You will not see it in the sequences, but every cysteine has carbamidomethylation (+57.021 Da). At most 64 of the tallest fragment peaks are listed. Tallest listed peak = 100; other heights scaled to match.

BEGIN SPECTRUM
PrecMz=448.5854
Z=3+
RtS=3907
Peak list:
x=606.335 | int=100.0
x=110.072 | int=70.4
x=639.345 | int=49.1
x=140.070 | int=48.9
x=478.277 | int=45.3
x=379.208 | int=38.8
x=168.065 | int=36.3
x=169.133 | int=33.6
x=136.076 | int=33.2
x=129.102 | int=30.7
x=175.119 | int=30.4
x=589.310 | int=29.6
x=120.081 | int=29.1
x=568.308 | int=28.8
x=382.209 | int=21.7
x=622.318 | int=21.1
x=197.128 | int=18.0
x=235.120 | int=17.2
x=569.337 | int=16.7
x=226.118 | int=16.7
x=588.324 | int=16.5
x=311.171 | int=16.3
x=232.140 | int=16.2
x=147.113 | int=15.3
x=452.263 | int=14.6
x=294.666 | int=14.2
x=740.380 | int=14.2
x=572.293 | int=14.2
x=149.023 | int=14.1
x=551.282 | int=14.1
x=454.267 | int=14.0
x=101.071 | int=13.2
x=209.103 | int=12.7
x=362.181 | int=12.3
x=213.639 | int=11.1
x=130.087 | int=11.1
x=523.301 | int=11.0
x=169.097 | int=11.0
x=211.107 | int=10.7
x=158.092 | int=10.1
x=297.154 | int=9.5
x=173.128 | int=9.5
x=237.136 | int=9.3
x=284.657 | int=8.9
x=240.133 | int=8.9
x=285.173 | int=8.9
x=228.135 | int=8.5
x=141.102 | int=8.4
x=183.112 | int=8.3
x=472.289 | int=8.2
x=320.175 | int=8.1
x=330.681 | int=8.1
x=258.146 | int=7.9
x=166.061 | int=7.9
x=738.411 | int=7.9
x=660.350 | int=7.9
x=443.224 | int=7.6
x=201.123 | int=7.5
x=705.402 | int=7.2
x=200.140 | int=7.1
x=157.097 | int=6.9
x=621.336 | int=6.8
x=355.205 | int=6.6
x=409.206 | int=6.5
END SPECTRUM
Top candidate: KEPVNAVQVFGR [99%]
PTMs: none | Chemical formula: C60H98N18O17 | Calculated mass: 1342.7357 Da | Mass error: -1.0 ppm | Share of listed intensity explained: 53% | Backbone bonds with an ion: 9 of 11 | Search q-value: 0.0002 | Protein's organism: Aedes aegypti | Residues whose order the peaks leave open: K1-E2, P3-V4
Interpreted peaks:
m/z 175.119: y1
m/z 232.140: y2
m/z 379.208: y3
m/z 478.277: y4
m/z 606.335: y5
m/z 705.402: y6
m/z 258.146: b2
m/z 454.267: b4
m/z 568.308: b5
m/z 284.657: b5^2
m/z 639.345: b6
m/z 320.175: b6^2
m/z 738.411: b7
m/z 158.092: y1-NH3
m/z 362.181: y3-NH3
m/z 589.310: y5-NH3
m/z 240.133: b2-H2O
m/z 169.097: b3-H2O^2
m/z 551.282: b5-NH3
m/z 621.336: b6-H2O
m/z 622.318: b6-NH3
m/z 311.171: b6-H2O^2
m/z 169.133: int. PV-CO
m/z 197.128: int. PV
m/z 200.140: int. VQ-CO
m/z 228.135: int. VQ
m/z 382.209: int. PVNA
m/z 101.071: Imm-Q
m/z 120.081: Imm-F

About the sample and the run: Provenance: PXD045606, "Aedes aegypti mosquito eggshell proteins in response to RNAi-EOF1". Source species: Aedes aegypti aegypti. Experimental condition: material: eggshell from mature ovarian follicles; extract: 6 M guanidine hydrochloride extraction, gel band; time: 4 days after blood meal. Enzyme used for proteolysis: trypsin. Measured on Q Exactive Plus.